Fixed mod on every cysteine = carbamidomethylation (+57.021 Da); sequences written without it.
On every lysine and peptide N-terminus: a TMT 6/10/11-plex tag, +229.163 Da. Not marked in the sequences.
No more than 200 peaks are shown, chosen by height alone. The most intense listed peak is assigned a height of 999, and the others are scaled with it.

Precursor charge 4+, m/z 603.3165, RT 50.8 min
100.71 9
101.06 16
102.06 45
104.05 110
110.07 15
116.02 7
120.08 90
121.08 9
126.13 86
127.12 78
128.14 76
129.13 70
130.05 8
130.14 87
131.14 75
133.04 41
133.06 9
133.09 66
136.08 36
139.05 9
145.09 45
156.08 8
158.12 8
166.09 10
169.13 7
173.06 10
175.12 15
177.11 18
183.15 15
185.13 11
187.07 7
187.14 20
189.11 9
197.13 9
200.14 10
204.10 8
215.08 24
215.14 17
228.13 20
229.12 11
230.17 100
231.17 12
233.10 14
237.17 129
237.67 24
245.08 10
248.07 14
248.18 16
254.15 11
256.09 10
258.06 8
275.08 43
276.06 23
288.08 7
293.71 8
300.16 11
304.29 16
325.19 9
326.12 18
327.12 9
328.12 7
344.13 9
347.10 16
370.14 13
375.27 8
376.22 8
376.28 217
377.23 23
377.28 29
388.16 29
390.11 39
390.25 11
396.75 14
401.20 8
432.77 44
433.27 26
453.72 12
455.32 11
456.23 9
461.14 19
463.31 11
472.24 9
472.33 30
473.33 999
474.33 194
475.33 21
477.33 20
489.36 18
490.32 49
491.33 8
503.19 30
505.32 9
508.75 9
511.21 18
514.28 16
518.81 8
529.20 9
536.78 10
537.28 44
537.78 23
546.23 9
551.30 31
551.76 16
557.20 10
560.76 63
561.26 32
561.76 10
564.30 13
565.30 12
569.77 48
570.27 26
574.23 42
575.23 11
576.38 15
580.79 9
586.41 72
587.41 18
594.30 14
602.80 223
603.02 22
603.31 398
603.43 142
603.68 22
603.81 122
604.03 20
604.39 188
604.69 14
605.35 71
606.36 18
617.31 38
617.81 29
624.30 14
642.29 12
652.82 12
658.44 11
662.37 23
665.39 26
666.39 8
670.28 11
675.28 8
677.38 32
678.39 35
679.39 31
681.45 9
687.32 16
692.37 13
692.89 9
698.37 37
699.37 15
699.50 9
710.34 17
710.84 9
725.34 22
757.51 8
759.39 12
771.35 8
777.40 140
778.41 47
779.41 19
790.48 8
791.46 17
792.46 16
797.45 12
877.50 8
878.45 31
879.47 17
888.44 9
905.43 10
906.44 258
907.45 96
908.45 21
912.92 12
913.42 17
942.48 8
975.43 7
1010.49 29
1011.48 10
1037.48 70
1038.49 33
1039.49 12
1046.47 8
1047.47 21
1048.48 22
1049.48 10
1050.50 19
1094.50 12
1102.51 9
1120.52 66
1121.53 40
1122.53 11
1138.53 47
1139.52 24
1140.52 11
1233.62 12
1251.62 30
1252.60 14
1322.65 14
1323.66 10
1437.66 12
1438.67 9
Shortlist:
1. FLDGDEMTLADCNLLPK (0.99)
PTMs: only the fixed ones
Formula: C100[13C]8H174N22[15N]2O33S2
Calculated monoisotopic mass: 2409.2326 Da
Mass error: +1.8 ppm
Bond coverage: 14 of 16
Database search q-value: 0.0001
Precursor neutral mass: 2409.237 Da
Order not fixed by the main ion series: F1-L2, C12-N13
Explained peaks: 102.06 immonium E, 104.05 immonium M, 120.08 immonium F, 121.08 immonium F M+1, 126.13 tag reporter, 127.12 tag reporter, 128.14 tag reporter, 129.13 tag reporter, 130.14 tag reporter, 131.14 tag reporter, 133.04 immonium C(cam), 173.06 int. DG, 185.13 int. LA, 187.07 int. AD, 187.14 int. TL-CO, 197.13 int. TL-H2O, 200.14 int. NL-CO, 215.08 int. MT-H2O, 215.14 int. TL, 228.13 int. NL, 229.12 int. LD, 230.17 whole tag, 231.17 whole tag M+1, 233.10 int. MT, 237.17 y2^2, 237.67 y2^2 M+1, 245.08 int. DE, 275.08 int. CN, 288.08 int. DGD, 293.71 y3^2, 300.16 int. LAD, 347.10 int. ADC, 376.28 y1, 388.16 int. CNL, 390.11 int. DCN, 401.20 int. TLAD, 455.32 y2-H2O, 461.14 int. ADCN, 473.33 y2, 474.33 y2 M+1, 475.33 y2 M+2, 490.32 b2, 503.19 int. DCNL, 586.41 y3, 587.41 y3 M+1, 605.35 b3, 606.36 b3 M+1, 662.37 b4, 678.39 y10-H2O^2, 699.50 y4, 759.39 b5-H2O, 777.40 b5, 778.41 b5 M+1, 779.41 b5 M+2, 888.44 b6-H2O, 906.44 b6, 907.45 b6 M+1, 908.45 b6 M+2, 1037.48 b7, 1038.49 b7 M+1, 1039.49 b7 M+2, 1120.52 b8-H2O, 1121.53 b8-H2O M+1, 1122.53 b8-H2O M+2, 1138.53 b8, 1233.62 b9-H2O, 1251.62 b9, 1322.65 b10, 1323.66 b10 M+1, 1437.66 b11, 1438.67 b11 M+1

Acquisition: The sample derives from Rattus norvegicus. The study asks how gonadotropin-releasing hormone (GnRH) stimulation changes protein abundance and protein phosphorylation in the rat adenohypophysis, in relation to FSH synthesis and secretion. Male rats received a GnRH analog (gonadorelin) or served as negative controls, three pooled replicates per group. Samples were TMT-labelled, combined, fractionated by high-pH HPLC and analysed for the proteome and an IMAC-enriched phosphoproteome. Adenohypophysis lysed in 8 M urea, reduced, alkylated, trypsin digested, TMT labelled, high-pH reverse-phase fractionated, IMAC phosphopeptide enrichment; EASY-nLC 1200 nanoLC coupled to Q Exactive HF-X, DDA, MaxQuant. The sample: material: adenohypophysis; multiplexed conditions: negative control and GnRH (gonadorelin) treated. The proteins had been digested by trypsin. Spectra were acquired by HCD fragmentation.